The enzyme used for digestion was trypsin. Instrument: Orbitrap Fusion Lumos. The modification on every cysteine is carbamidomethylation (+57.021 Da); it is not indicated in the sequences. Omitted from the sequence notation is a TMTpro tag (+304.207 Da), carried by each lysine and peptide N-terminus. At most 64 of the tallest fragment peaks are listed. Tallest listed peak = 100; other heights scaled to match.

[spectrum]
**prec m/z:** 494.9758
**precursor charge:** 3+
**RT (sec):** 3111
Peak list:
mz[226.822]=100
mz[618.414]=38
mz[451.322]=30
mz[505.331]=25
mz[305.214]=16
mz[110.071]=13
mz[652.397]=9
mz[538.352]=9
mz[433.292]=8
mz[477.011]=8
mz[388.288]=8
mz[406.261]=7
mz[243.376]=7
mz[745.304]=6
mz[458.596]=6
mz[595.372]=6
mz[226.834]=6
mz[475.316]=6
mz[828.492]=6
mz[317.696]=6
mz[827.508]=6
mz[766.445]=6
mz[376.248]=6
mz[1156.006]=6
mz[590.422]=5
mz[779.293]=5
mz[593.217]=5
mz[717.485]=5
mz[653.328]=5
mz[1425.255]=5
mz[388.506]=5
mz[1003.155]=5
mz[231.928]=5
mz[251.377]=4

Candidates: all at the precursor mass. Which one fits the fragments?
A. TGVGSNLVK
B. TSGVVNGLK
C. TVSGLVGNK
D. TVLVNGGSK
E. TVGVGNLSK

Option: D; peptide: TVLVNGGSK.

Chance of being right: 99%
What each peak is: tag ion 305.214 | y4-H2O(2+) 317.696 | b1 406.261 | y1 451.322 | b2 505.331 | y2 538.352 | a3 590.422 | y3 595.372 | b3 618.414 | y4 652.397 | b4 717.485 | y5 766.445